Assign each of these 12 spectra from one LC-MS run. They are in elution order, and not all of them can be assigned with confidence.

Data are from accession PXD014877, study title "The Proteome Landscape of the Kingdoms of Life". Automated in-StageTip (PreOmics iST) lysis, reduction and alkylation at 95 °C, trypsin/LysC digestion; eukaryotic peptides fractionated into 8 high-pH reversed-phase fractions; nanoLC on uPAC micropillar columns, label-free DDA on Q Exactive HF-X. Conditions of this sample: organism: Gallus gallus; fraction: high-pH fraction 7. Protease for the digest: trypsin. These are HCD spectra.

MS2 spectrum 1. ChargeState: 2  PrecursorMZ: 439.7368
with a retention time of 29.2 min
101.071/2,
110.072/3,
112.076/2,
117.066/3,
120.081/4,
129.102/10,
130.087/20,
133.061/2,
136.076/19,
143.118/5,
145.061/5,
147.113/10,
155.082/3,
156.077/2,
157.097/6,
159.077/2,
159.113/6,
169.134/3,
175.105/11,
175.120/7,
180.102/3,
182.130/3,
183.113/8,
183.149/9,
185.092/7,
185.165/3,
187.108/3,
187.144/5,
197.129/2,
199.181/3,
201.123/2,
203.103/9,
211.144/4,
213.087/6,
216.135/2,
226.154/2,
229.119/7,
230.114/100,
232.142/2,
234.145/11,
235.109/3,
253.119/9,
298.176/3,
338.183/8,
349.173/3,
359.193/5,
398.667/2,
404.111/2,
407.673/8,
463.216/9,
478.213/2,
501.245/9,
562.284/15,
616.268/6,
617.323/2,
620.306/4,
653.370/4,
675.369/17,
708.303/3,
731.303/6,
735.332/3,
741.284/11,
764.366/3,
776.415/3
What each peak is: {"y(1) +K": 147.113, "y(2) +S": 234.145, "y(3) +D": 349.173, "y(4) +N": 463.216, "y(5) +V": 562.284, "y(6) +L": 675.369, "y(7) +T": 776.415, "b(2) +TT": 203.103, "y(1)-H2O": 129.102, "y(1)-NH3": 130.087, "y(2)-H2O": 216.135, "b(2)-H2O": 185.092, "b(3)-H2O": 298.176}
Call: TTLVNDSK isolated at M+1 [confident]

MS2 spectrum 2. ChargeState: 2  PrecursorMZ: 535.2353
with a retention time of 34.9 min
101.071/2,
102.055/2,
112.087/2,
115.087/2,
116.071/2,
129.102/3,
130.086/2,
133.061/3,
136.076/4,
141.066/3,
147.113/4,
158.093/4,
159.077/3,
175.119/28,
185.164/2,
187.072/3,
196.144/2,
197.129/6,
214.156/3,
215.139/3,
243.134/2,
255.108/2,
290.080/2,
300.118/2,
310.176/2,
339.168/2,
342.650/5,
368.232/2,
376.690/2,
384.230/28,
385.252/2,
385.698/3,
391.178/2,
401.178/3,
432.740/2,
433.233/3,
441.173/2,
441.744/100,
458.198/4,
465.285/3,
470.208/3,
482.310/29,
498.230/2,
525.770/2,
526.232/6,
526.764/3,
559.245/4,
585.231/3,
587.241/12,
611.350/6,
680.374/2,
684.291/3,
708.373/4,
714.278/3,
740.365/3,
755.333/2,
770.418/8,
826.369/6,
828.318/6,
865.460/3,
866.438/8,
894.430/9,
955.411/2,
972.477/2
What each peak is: {"y(1) +K": 147.113, "y(2) +Y": 310.176, "y(3) +C(cam)": 470.208, "y(4) +D": 585.231, "y(5) +E": 714.278, "y(6) +N": 828.318, "y(1)-H2O": 129.102, "y(1)-NH3": 130.086, "b(3)-NH3": 339.168, "a(1)": 101.071, "a(2)": 214.156, "precursor-H2O++": 526.232, "Imm-E": 102.055, "Imm-Y": 136.076}
Call: QLNEDC(cam)YK [probable]

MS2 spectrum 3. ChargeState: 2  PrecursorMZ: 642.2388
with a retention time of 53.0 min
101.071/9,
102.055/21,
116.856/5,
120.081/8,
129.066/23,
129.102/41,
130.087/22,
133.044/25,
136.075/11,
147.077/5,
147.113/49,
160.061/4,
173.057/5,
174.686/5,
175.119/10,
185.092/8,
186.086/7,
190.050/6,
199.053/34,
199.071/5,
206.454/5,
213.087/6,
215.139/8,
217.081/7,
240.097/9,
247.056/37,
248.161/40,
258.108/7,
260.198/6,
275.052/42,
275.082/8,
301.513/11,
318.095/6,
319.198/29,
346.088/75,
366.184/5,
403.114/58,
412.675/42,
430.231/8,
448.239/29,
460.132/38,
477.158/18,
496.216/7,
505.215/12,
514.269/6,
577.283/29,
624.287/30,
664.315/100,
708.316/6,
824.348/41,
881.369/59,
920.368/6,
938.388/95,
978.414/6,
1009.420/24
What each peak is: {"y(1) +K": 147.113, "y(2) +T": 248.161, "y(3) +A": 319.198, "y(4) +E": 448.239, "y(5) +E": 577.283, "y(6) +S": 664.315, "y(7) +C(cam)": 824.348, "y(7)++": 412.675, "y(8) +G": 881.369, "y(9) +G": 938.388, "y(10) +A": 1009.420, "y(10)++": 505.215, "b(2) +C(pyrocam)M": 275.052, "b(3) +A": 346.088, "b(4) +G": 403.114, "b(5) +G": 460.132, "y(1)-H2O": 129.102, "y(1)-NH3": 130.087, "y(4)-H2O": 430.231, "y(9)-H2O": 920.368, "y(10)-H2O++": 496.216, "a(2)": 247.056, "a(3)": 318.095, "int. AG-CO": 101.071, "int. AG": 129.066, "int. AGG": 186.086, "int. SE-H2O": 199.071, "int. SE": 217.081, "int. GGC(cam)": 275.082, "Imm-E": 102.055, "Imm-C(cam)": 133.044}
Call: C(pyrocam)MAGGC(cam)SEEATK [likely]

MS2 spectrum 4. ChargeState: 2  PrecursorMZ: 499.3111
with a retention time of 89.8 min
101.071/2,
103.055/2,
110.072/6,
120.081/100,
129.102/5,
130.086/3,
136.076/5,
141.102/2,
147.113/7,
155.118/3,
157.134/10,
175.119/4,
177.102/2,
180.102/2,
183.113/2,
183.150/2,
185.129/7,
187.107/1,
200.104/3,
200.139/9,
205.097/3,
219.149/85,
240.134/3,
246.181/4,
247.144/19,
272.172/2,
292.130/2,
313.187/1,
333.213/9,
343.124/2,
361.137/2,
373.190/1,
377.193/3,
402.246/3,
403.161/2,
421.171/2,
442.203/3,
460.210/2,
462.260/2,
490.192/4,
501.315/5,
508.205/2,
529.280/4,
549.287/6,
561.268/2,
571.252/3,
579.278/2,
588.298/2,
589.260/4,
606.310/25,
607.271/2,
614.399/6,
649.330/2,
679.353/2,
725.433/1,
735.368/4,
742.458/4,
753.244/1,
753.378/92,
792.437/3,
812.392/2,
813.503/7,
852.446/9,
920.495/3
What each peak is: {"y(1) +R": 175.119, "y(3) +VQ": 402.246, "y(4) +V": 501.315, "y(5) +L": 614.399, "y(6) +Q": 742.458, "y(7) +A": 813.503, "b(2) +AL": 185.129, "y(6)-NH3": 725.433, "a(2)": 157.134, "Imm-Q": 101.071}
Call: ALAQLVVQR [probable]

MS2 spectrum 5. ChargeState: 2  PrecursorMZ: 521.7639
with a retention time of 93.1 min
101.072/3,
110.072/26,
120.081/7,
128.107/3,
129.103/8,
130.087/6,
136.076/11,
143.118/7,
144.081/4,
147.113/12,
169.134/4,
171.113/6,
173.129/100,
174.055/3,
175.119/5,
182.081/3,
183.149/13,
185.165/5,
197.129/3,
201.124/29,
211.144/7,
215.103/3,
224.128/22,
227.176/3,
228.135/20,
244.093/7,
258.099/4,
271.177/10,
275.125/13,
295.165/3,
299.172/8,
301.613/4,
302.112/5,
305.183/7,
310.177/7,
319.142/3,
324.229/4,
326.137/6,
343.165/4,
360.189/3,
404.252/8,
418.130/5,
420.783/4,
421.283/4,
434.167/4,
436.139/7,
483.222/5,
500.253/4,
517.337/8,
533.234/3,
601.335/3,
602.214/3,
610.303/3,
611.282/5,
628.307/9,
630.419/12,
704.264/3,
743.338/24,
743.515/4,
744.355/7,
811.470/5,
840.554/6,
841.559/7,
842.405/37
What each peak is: {"y(1) +K": 147.113, "y(2) +Y": 310.177, "y(3) +W(kyn)": 500.253, "y(4) +Q": 628.307, "y(5) +D": 743.338, "y(6) +V": 842.405, "b(2) +SL": 201.124, "y(1)-H2O": 129.103, "y(1)-NH3": 130.087, "y(3)-NH3": 483.222, "y(4)-H2O": 610.303, "y(4)-NH3": 611.282, "a(2)": 173.129, "int. VD": 215.103, "int. DQ": 244.093, "int. QW(kyn)": 319.142, "int. DQW(kyn)": 434.167, "int. VDQW(kyn)": 533.234, "Imm-Q": 101.072, "Imm-Y": 136.076}
Call: SLVDQW(kyn)YK [probable]

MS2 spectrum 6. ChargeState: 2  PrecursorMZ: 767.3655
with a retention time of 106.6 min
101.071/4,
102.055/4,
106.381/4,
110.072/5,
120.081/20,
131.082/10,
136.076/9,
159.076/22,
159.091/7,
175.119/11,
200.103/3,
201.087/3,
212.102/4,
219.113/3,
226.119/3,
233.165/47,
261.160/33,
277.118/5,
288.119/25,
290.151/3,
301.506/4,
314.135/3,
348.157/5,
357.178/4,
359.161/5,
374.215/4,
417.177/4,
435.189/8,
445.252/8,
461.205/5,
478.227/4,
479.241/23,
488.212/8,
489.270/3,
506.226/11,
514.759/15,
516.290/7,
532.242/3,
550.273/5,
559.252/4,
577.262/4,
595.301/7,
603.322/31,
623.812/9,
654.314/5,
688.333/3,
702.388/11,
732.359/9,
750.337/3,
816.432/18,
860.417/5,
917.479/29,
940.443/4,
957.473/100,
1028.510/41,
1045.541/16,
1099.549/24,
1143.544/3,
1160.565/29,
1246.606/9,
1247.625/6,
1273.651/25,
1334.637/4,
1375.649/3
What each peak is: {"y(1) +R": 175.119, "y(4) +C(cam)LF": 595.301, "y(5) +H": 732.359, "y(6) +Q": 860.417, "y(7) +P": 957.473, "y(7)++": 479.241, "y(8) +A": 1028.510, "y(8)++": 514.759, "y(9) +A": 1099.549, "y(9)++": 550.273, "y(10) +F": 1246.606, "y(10)++": 623.812, "y(11) +E": 1375.649, "y(11)++": 688.333, "b(2) +SA": 159.076, "b(3) +E": 288.119, "b(4) +F": 435.189, "b(5) +A": 506.226, "b(6) +A": 577.262, "y(7)-NH3": 940.443, "b(4)-H2O": 417.177, "b(5)-H2O": 488.212, "b(6)-H2O": 559.252, "a(2)": 131.082, "a(5)": 478.227, "int. AE": 201.087, "int. FA": 219.113, "int. PQ": 226.119, "int. LF-CO": 233.165, "int. LF": 261.160, "int. EF": 277.118, "int. FAA": 290.151, "int. AEF": 348.157, "Imm-Q": 101.071, "Imm-E": 102.055, "Imm-H": 110.072, "Imm-F": 120.081}
Call: SAEFAAPQHC(cam)LFR [confident]

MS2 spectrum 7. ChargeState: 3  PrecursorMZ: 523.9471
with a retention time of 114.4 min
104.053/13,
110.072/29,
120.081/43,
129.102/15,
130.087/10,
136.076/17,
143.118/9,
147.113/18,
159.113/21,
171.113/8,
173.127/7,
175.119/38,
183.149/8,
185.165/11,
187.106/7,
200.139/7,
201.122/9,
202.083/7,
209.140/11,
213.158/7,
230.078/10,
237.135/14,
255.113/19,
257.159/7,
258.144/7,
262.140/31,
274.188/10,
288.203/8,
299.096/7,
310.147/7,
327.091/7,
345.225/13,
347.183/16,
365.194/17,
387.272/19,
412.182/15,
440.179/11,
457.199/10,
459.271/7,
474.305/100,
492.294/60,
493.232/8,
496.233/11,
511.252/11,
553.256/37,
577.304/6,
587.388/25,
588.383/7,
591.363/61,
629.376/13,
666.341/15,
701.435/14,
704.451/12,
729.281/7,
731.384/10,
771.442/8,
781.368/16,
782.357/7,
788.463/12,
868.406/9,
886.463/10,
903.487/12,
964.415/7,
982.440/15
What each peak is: {"y(1) +R": 175.119, "y(2) +V": 274.188, "y(3) +L": 387.272, "y(4) +S": 474.305, "y(5) +I": 587.388, "y(6) +N": 701.435, "y(7) +S": 788.463, "y(8) +D": 903.487, "b(2) +HV": 237.135, "b(3) +Q": 365.194, "b(4) +M": 496.233, "b(5) +G": 553.256, "b(6) +L": 666.341, "b(7) +D": 781.368, "b(8) +S": 868.406, "b(9) +N": 982.440, "y(2)-NH3": 257.159, "y(7)-NH3": 771.442, "y(8)-NH3": 886.463, "b(3)-H2O": 347.183, "a(2)": 209.140, "int. GL-CO": 143.118, "int. GL": 171.113, "int. IS-CO": 173.127, "int. IS": 201.122, "int. SN": 202.083, "Imm-M": 104.053, "Imm-H": 110.072}
Call: HVQMGLDSNISLVR isolated at M+1 [confident]

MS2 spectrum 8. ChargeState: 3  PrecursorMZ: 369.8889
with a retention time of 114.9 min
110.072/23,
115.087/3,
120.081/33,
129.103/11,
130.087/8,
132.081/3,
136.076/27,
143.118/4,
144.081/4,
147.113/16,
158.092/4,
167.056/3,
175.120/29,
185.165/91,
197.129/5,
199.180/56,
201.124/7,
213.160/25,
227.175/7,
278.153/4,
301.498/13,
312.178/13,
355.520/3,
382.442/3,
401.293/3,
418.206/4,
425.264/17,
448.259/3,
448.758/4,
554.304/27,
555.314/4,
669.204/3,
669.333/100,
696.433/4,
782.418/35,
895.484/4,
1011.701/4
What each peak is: {"y(1) +R": 175.120, "y(2) +H": 312.178, "y(3) +L": 425.264, "y(4) +E": 554.304, "y(5) +D": 669.333, "y(6) +I": 782.418, "y(7)++ +L": 448.259, "b(2) +LV": 213.160, "y(1)-NH3": 158.092, "a(2)": 185.165, "int. LI-CO": 199.180, "int. LI": 227.175, "Imm-H": 110.072, "y(7)++ isotope": 448.758}
Call: LVLIDELHR [confident]

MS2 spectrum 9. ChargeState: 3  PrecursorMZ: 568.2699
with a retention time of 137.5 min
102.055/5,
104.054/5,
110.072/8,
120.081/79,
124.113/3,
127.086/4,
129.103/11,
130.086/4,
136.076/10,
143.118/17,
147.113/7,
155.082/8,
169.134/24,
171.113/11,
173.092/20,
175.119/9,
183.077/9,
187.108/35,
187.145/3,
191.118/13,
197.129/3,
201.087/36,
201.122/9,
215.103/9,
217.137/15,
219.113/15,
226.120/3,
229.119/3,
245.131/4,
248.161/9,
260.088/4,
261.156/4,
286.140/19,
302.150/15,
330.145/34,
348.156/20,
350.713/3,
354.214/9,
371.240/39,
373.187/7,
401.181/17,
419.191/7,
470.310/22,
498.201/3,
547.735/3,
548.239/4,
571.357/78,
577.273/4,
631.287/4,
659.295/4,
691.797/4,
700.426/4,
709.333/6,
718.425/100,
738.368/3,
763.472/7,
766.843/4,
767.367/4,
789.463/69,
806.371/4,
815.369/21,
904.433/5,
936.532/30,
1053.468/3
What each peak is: {"y(1) +K": 147.113, "y(2) +N": 261.156, "y(7)": 904.433, "y(10)++ +SYY": 659.295, "b(2) +DV": 215.103, "b(3) +A": 286.140, "y(1)-H2O": 129.103, "y(1)-NH3": 130.086, "a(2)": 187.108, "Imm-M": 104.054, "Imm-H": 110.072, "Imm-F": 120.081, "Imm-Y": 136.076}
Call: DVAVSYYHFDLMNK isolated at M+1 [probable]

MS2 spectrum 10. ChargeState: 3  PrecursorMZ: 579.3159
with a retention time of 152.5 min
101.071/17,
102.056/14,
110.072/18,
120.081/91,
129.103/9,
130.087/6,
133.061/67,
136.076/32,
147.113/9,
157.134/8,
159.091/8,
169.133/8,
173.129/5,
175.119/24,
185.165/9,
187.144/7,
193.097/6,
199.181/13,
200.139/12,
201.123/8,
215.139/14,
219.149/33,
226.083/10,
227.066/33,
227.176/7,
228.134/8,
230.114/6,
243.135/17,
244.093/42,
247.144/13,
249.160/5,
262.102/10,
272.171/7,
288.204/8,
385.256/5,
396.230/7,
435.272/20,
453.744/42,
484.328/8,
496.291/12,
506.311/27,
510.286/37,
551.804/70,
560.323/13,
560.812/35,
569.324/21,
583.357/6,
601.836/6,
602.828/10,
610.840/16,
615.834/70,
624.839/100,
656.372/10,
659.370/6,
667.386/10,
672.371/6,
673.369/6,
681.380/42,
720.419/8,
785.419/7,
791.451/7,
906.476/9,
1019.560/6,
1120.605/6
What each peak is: {"y(1) +N": 133.061, "y(2) +E": 262.102, "b(5)": 583.357, "b(6) +H": 720.419, "b(7) +A": 791.451, "b(7)++": 396.230, "b(8) +D": 906.476, "b(8)++": 453.744, "b(9) +L": 1019.560, "b(9)++": 510.286, "b(10) +T": 1120.605, "b(10)++": 560.812, "b(11)++ +Q": 624.839, "b(12)++ +L": 681.380, "y(2)-H2O": 244.093, "b(10)-H2O++": 551.804, "b(11)-H2O++": 615.834, "b(12)-H2O++": 672.371, "int. LT-CO": 187.144, "int. LL-CO": 199.181, "int. LT": 215.139, "int. LL": 227.176, "int. TQ": 230.114, "int. LE": 243.135, "Imm-Q": 101.071, "Imm-E": 102.056, "Imm-H": 110.072}
Call: RLEIAHADLTQLLEN [confident]

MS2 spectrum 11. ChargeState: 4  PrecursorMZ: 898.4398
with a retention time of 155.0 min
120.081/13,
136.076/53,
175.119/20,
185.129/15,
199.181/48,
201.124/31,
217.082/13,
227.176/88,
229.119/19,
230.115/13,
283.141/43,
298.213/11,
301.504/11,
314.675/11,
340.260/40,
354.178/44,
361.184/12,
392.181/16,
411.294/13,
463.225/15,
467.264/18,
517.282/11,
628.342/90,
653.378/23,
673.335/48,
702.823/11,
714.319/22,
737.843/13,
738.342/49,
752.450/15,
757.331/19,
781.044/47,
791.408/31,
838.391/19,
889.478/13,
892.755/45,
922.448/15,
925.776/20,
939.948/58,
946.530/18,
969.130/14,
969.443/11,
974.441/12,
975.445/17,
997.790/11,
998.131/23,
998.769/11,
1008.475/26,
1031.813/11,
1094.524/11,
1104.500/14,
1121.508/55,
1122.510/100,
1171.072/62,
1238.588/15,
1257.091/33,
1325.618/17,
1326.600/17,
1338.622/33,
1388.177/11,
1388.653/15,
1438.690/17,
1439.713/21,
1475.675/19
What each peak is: {"y(1) +R": 175.119, "y(6)": 653.378, "y(7) +V": 752.450, "y(9) +GH": 946.530, "y(16)++": 939.948, "y(17)++ +H": 1008.475, "y(20)++ +PEV": 1171.072, "y(20)+++": 781.044, "y(22)++ +GD": 1257.091, "y(22)+++": 838.391, "y(23)++ +Y": 1338.622, "y(23)+++": 892.755, "y(24)++ +V": 1388.177, "y(24)+++": 925.776, "y(26)+++ +SE": 997.790, "b(2) +LL": 227.176, "b(3) +L": 340.260, "b(4) +A": 411.294, "a(2)": 199.181, "int. LA": 185.129, "int. EV-CO": 201.124, "int. SE": 217.082, "int. EV": 229.119, "int. LLA": 298.213, "int. EVY": 392.181, "Imm-Y": 136.076, "y(26)+++ isotope": 998.131}
Call: LLLASTSEVYGDPEVHPQNEDYWGHVNPIGPR isolated at M+1 [probable]

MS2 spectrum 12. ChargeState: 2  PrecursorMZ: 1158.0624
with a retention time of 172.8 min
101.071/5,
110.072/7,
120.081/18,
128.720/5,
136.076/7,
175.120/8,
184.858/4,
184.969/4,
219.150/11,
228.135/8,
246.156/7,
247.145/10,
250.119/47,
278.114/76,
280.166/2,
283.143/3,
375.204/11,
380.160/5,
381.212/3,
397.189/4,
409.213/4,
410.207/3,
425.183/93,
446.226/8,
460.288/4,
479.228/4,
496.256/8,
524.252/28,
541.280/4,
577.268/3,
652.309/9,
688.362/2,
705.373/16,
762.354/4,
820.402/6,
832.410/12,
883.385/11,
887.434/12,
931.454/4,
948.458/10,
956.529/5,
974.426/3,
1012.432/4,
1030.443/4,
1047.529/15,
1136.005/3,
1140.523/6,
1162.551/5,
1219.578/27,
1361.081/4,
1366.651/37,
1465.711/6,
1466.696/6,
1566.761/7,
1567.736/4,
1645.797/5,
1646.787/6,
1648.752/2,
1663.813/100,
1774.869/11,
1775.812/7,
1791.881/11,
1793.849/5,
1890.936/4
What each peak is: {"y(1) +R": 175.120, "y(2) +A": 246.156, "y(4) +TI": 460.288, "y(6) +NM": 705.373, "y(7) +D": 820.402, "y(8) +Q": 948.458, "y(9) +V": 1047.529, "y(10) +D": 1162.551, "y(11) +G": 1219.578, "y(12) +F": 1366.651, "y(13) +V": 1465.711, "y(14) +T": 1566.761, "y(15) +P": 1663.813, "y(15)++": 832.410, "y(16) +Q": 1791.881, "y(17) +V": 1890.936, "b(2) +(cam)-GY": 278.114, "b(3) +F": 425.183, "b(4) +V": 524.252, "b(5) +Q": 652.309, "y(15)-H2O": 1645.797, "y(15)-NH3": 1646.787, "y(16)-H2O++": 887.434, "a(2)": 250.119, "a(3)": 397.189, "a(4)": 496.256, "int. FV-CO": 219.150, "int. VQ": 228.135, "int. FV": 247.145, "int. FVQ": 375.204, "int. YFV": 410.207, "Imm-Q": 101.071, "Imm-F": 120.081, "Imm-Y": 136.076}
Call: (cam)-GYFVQPTVFGDVQDNMTIAR [likely]